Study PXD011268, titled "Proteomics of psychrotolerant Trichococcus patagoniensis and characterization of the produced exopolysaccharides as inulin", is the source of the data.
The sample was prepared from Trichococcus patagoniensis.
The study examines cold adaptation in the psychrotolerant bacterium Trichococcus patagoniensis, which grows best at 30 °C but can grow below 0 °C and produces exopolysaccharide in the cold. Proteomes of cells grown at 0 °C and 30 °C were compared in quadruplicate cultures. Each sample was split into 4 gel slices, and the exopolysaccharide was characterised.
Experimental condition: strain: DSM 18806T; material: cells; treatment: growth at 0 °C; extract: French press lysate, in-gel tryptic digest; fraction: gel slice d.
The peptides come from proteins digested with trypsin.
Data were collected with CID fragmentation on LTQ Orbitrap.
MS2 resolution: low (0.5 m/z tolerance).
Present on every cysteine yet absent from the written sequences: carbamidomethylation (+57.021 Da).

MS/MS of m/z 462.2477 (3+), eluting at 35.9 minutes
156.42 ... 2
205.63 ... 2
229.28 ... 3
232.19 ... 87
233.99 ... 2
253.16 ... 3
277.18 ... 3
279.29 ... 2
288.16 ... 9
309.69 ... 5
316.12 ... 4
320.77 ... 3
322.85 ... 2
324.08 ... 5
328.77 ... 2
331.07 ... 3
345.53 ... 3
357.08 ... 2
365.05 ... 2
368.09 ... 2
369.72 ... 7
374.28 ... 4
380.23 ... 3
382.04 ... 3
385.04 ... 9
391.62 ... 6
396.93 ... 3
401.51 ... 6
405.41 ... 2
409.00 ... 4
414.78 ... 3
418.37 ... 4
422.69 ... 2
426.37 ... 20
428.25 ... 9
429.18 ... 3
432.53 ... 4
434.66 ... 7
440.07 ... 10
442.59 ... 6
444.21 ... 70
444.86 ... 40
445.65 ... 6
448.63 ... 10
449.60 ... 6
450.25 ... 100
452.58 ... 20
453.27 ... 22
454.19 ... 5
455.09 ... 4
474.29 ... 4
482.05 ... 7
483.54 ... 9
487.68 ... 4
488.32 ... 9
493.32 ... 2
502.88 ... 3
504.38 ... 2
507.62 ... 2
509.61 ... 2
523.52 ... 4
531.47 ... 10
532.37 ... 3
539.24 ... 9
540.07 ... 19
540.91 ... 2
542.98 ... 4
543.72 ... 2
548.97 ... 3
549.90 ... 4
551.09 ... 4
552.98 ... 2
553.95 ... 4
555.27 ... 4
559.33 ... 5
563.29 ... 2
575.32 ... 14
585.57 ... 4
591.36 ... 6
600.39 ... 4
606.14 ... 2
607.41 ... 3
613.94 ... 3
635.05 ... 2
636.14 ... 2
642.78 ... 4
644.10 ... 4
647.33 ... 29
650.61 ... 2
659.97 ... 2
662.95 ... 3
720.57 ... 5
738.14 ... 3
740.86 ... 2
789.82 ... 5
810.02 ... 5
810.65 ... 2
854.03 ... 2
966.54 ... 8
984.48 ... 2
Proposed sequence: REVFDYSSLIR, probability 0.99
Molecular formula: C62H97N17O19
Precursor error: +4.8 ppm
Intensity explained: 9%
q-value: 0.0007
From protein: Purine operon repressor PurR (C8U37_10353, A0A2T5IPD0)
Residues: 241-251
Species: Trichococcus patagoniensis
Measured neutral mass: 1383.721 Da
Residues the ladder does not order: R1-D5, I10-R11
Explained peaks: 647.33 b(5) | 575.32 y(5) | 288.16 y(2) | 488.32 y(4) | 369.72 y(6)(2+) | 984.48 b(8)